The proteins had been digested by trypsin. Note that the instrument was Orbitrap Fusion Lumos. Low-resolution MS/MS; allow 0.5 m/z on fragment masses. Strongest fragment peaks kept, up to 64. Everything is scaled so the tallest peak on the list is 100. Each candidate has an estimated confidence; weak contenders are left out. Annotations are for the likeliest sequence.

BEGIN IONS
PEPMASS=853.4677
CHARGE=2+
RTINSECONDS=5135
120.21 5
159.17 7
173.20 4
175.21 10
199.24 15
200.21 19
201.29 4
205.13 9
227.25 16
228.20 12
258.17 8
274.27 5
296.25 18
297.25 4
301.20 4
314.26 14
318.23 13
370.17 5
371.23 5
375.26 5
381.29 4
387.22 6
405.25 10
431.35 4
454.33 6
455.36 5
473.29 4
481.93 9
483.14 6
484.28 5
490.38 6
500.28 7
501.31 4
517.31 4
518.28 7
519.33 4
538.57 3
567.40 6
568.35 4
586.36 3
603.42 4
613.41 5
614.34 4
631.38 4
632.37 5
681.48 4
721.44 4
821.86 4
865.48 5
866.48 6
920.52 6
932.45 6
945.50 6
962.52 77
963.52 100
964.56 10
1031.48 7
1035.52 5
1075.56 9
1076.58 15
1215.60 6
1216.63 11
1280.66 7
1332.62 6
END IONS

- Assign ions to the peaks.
  175.21 is y1 +R, 274.27 is y2 +V, 721.44 is y6, 865.48 is y8 +GS, 962.52 is y9 +P, 481.93 is y9^2, 1075.56 is y10 +L, 227.25 is b2 +LL, 314.26 is b3 +S, 631.38 is b6 +LGM[Oxidation], 945.50 is y9-17, 296.25 is b3-18, 613.41 is b6-18, 199.24 is a2, 603.42 is a6, 120.21 is imm F

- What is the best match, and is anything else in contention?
  LLSLGM[Oxidation]LPGSSFNVVR
Confidence in the match: 0.99

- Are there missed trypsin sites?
  None.

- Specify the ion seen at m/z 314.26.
  What appears at m/z 314.26 is b3, namely the first 3 residues (LLS), charge 1+.

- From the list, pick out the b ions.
  b2, b3 and b6.